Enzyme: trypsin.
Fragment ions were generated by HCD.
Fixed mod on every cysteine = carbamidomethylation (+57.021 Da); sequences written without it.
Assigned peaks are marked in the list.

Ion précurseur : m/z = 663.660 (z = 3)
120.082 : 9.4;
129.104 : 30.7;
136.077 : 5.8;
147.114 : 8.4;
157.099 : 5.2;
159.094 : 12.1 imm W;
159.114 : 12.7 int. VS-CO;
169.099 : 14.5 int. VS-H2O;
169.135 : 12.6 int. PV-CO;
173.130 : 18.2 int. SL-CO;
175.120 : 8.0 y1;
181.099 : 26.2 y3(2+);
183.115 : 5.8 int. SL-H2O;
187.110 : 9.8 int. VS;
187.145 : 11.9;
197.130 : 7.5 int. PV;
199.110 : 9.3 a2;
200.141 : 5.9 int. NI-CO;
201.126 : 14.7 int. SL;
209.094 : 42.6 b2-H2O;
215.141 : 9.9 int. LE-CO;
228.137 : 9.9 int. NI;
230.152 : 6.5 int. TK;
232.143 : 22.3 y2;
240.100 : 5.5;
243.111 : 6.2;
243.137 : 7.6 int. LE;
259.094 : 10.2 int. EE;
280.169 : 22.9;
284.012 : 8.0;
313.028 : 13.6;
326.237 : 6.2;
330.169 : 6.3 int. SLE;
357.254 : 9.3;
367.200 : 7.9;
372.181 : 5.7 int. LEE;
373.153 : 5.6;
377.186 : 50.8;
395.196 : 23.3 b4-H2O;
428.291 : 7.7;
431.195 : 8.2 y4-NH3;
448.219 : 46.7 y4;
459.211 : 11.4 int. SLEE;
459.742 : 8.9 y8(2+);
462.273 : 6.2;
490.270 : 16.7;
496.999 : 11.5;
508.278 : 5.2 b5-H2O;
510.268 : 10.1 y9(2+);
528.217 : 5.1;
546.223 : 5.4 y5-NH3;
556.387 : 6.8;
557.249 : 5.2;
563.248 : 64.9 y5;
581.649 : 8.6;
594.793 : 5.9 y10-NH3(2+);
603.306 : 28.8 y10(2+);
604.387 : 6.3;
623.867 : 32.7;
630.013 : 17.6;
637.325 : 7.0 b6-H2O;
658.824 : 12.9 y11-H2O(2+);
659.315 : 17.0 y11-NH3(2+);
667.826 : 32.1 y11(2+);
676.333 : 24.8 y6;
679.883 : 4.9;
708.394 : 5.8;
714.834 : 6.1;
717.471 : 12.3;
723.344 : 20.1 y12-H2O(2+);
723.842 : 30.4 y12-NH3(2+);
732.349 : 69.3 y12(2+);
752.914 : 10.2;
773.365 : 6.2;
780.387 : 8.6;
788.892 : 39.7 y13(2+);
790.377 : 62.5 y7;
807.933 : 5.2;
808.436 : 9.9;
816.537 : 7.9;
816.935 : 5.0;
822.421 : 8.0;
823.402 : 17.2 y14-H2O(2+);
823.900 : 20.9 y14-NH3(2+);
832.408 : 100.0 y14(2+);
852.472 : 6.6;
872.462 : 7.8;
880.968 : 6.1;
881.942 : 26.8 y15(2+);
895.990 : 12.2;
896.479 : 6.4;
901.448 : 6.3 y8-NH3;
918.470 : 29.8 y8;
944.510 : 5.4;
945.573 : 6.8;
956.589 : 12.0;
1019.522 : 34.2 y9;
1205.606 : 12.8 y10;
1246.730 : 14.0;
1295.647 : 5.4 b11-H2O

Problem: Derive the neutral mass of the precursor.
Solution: 1987.958 Da, found by subtracting 1.00728 from the m/z and multiplying the difference by 3.

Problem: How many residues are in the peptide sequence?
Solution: 17 residues in total.

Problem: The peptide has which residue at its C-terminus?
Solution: R (arginine).

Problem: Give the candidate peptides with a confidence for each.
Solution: EPVSLEEWTKNIDSEGR
How sure: 99%